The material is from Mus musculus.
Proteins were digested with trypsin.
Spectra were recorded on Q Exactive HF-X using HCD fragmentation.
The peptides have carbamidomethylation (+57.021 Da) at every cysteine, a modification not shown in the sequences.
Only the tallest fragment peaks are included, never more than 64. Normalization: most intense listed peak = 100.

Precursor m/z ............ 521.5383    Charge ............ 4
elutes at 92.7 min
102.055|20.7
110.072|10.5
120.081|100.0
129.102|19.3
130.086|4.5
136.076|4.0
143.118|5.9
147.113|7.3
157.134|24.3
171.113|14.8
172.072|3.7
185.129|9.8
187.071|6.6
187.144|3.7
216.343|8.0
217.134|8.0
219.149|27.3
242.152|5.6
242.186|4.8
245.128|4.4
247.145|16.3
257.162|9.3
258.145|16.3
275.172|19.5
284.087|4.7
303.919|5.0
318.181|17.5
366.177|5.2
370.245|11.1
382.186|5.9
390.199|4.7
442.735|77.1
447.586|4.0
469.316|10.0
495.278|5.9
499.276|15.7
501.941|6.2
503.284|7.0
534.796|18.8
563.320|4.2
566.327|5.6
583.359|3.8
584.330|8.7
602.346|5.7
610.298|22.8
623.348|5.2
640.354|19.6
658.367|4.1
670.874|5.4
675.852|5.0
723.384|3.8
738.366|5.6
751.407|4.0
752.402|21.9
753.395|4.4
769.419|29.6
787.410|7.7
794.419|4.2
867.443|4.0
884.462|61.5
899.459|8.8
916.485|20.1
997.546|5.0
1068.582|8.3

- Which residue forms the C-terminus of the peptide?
  Residue: lysine (K).

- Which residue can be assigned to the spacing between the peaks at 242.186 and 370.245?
  Gap 128.059: glutamine (Q), residue mass 128.059.

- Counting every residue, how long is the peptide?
  18 residues in total.

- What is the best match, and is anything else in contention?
  1. KLQVNGEFVALPFHLDQK, probability 0.99

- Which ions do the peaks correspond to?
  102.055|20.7 [immonium E]
110.072|10.5 [immonium H]
120.081|100.0 [immonium F]
129.102|19.3 [y1-H2O]
130.086|4.5 [y1-NH3]
136.076|4.0 [?]
143.118|5.9 [internal-VA-CO]
147.113|7.3 [y1]
157.134|24.3 [internal-AL-CO]
171.113|14.8 [internal-VA]
172.072|3.7 [internal-NG]
185.129|9.8 [internal-AL]
187.071|6.6 [internal-GE]
187.144|3.7 [?]
216.343|8.0 [?]
217.134|8.0 [internal-PF-CO]
219.149|27.3 [internal-FV-CO]
242.152|5.6 [internal-LQ]
242.186|4.8 [b2]
245.128|4.4 [internal-PF]
247.145|16.3 [internal-FV]
257.162|9.3 [y2-H2O]
258.145|16.3 [y2-NH3]
275.172|19.5 [y2]
284.087|4.7 [?]
303.919|5.0 [?]
318.181|17.5 [internal-FVA]
366.177|5.2 [internal-HLD]
370.245|11.1 [b3]
382.186|5.9 [internal-PFH]
390.199|4.7 [y3]
442.735|77.1 [y7 2+]
447.586|4.0 [?]
469.316|10.0 [b4]
495.278|5.9 [?]
499.276|15.7 [y8 2+]
501.941|6.2 [?]
503.284|7.0 [y4]
534.796|18.8 [y9 2+]
563.320|4.2 [?]
566.327|5.6 [b5-NH3]
583.359|3.8 [b5]
584.330|8.7 [y10 2+]
602.346|5.7 [?]
610.298|22.8 [internal-PFHLD]
623.348|5.2 [b6-NH3]
640.354|19.6 [?]
658.367|4.1 [?]
670.874|5.4 [?]
675.852|5.0 [?]
723.384|3.8 [?]
738.366|5.6 [?]
751.407|4.0 [b7-H2O]
752.402|21.9 [b7-NH3]
753.395|4.4 [?]
769.419|29.6 [b7]
787.410|7.7 [y6]
794.419|4.2 [?]
867.443|4.0 [y7-NH3]
884.462|61.5 [y7]
899.459|8.8 [b8-NH3]
916.485|20.1 [b8]
997.546|5.0 [y8]
1068.582|8.3 [y9]

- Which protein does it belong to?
  Mucin-2 (Fcgbp, E9Q9C6), residues 1730 to 1747.

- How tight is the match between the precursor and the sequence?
  theoretical_mz=521.5388; error=-1.0 ppm.

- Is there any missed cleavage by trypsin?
  Count: 1. Location: after K1.